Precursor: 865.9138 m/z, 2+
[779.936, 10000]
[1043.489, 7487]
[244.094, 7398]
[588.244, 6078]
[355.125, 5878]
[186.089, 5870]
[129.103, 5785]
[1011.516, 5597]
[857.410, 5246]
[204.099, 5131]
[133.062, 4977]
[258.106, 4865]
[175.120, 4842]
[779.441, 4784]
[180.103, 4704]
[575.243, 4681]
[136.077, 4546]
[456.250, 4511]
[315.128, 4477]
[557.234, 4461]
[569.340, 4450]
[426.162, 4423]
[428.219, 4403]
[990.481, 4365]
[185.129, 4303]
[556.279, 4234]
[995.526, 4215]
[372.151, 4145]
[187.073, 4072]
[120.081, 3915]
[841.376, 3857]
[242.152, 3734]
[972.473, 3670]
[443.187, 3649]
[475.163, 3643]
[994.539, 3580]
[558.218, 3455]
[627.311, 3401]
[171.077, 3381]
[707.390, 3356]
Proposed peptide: IADQC[+57.0215]PSSLAIQENAN
Conf.: probable, 90%
Chemical formula: C70H115N21O28S
Precursor error: +10.9 ppm
Intensity explained: 35%
Cleavages seen: 7 of 15
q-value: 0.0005
Source protein: Fructose-bisphosphate aldolase B (ALDOB, P05062)
Residues: 154-169
Precursor neutral mass: 1729.813 Da
Peptide ends: one end was not made by the enzyme
Ion assignments:
y1 133.062
b2 185.129
y2-H2O 186.089
y2-NH3 187.073
y2 204.099
int QEN 372.151
b4 428.219
int PSSLA 456.250
int ADQC[+57.0215] 475.163
y5-H2O 557.234
y5-NH3 558.218
y5 575.243
b5 588.244
b10 1043.489

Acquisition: Material from Homo sapiens was analysed. Recorded for this sample: material: kidney biopsy, formalin-fixed paraffin-embedded; clinical group: focal segmental glomerulosclerosis (children). Enzyme: trypsin. For these measurements the instrument was Q Exactive HF and fragmentation was done by HCD.